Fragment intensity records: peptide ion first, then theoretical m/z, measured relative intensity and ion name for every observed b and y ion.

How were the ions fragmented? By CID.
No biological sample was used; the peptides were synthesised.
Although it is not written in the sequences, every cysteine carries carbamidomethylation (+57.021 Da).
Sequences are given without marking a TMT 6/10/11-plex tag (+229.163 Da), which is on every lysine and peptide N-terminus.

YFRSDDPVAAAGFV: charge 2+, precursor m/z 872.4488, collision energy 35
393.234 2 b1
464.250 2 y5
535.287 2 y6
540.302 2 b2
555.775 1 b7++
605.309 6 b8++
640.827 15 b9++
676.346 32 b10++
696.403 2 b3
711.864 27 b11++
731.409 28 y8
740.375 65 b12++
783.435 1 b4
813.909 63 b13++
846.436 3 y9
898.462 23 b5
1013.489 100 b6
1204.596 1 y12
1209.610 6 b8
1280.647 6 b9
1351.684 6 b10
1422.721 2 b11
1479.743 3 b12

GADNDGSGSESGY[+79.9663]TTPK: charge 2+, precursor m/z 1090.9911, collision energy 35
358.229 3 b2
376.276 6 y1
473.328 84 y2
574.376 7 y3
587.299 7 b4
639.794 1 y9++
675.424 8 y4
702.326 100 b5
759.347 5 b6
846.379 7 b7
903.401 8 b8
918.453 3 y5
947.899 1 y16++
975.475 9 y6
990.433 6 b9
1062.507 18 y7
1119.475 17 b10
1206.507 6 b11
1263.529 2 b12
1278.582 5 y9
1335.603 8 y10
1422.635 3 y11
1479.657 61 y12
1506.558 4 b13
1594.683 3 y13
1607.606 2 b14
1708.726 23 y14
1805.706 2 b16
1823.753 1 y15

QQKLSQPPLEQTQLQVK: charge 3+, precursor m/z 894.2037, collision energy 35
358.229 2 b1
376.276 13 y1
422.776 4 y5++
475.344 11 y2
478.818 4 b4++
486.287 1 b2
522.334 9 b5++
586.364 39 b6++
603.403 16 y3
634.890 6 b7++
683.416 3 b8++
706.919 2 y10++
716.487 18 y4
739.958 8 b9++
755.446 100 y11++
804.480 29 b10++
843.545 4 b3
844.545 12 y5
862.991 1 y13++
868.509 17 b11++
919.533 12 y14++
945.593 15 y6
956.629 6 b4
983.062 27 b13++
1039.604 20 b14++
1043.661 8 b5
1073.652 12 y7
1098.162 2 y15++
1103.633 22 b15++
1153.168 8 b16++
1162.191 3 y16++
1171.720 61 b6
1202.694 8 y8
1315.778 2 y9
1412.831 7 y10
1478.910 1 b9
1509.884 16 y11
1607.952 1 b10

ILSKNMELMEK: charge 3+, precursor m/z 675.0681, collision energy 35
343.254 16 b1
375.225 2 y4++
376.276 21 y1
450.818 8 b4++
456.338 8 b2
505.267 2 y6++
505.318 16 y2
507.839 25 b5++
543.370 4 b3
573.359 25 b6++
636.359 27 y3
637.881 100 b7++
694.423 24 b8++
740.917 5 y8++
749.443 29 y4
759.943 13 b9++
784.433 17 y9++
824.464 19 b10++
840.975 36 y10++
878.485 13 y5
900.628 1 b4
1009.526 6 y6
1123.569 5 y7
1274.754 2 b7
1518.879 1 b9

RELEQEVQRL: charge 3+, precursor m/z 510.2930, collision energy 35
193.639 10 b1++
258.161 31 b2++
288.203 11 y2
314.703 16 b3++
379.224 89 b4++
386.271 5 b1
416.262 36 y3
443.253 77 b5++
515.314 33 b2
557.309 52 b7++
621.338 100 b8++
628.398 5 b3
644.373 51 y5
699.389 3 b9++
757.441 10 b4
772.431 49 y6
885.499 3 b5
901.474 7 y7
1014.558 8 y8
1113.610 2 b7

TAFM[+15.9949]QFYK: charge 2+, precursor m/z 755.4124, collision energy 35
331.218 55 b1
376.276 100 y1
402.255 69 b2
539.339 85 y2
549.323 92 b3
554.789 2 y6++
686.407 68 y3
696.359 39 b4
814.466 52 y4
824.417 34 b5
961.501 44 y5
971.486 44 b6
1108.570 45 y6
1134.549 53 b7
1179.607 52 y7

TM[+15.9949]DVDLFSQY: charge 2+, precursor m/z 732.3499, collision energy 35
310.140 12 y2
331.218 2 b1
397.172 38 y3
478.253 2 b2
544.240 28 y4
593.280 4 b3
657.324 6 y5
692.349 23 b4
772.351 10 y6
807.376 22 b5
871.420 1 y7
920.460 96 b6
986.447 2 y8
1067.528 100 b7
1133.482 1 y9
1154.560 28 b8
1282.619 2 b9